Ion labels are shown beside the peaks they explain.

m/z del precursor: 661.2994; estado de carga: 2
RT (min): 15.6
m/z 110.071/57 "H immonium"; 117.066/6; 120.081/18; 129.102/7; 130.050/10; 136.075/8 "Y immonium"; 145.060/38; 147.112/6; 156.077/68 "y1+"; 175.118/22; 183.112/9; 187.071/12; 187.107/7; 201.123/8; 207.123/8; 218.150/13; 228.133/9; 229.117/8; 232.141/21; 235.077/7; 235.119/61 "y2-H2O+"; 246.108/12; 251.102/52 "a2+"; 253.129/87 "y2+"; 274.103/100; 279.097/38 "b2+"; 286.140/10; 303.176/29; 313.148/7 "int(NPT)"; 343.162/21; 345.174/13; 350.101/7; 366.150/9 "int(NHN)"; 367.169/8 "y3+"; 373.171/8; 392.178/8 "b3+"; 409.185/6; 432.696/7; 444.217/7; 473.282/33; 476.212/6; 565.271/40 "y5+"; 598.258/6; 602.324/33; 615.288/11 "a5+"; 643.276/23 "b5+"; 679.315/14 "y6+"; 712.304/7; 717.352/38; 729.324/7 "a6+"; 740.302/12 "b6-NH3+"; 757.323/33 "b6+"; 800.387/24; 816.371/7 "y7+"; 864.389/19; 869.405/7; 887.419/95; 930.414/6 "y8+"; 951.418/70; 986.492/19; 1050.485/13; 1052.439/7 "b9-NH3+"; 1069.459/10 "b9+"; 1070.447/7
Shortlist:
1. DYLNHNPTNPH (99%)
Elemental formula: C57H80N18O19
Explained intensity: 42%
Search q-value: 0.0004
Measured neutral mass: 1320.584 Da

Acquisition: The digesting enzyme was trypsin. Spectra from Q Exactive, fragmentation method HCD.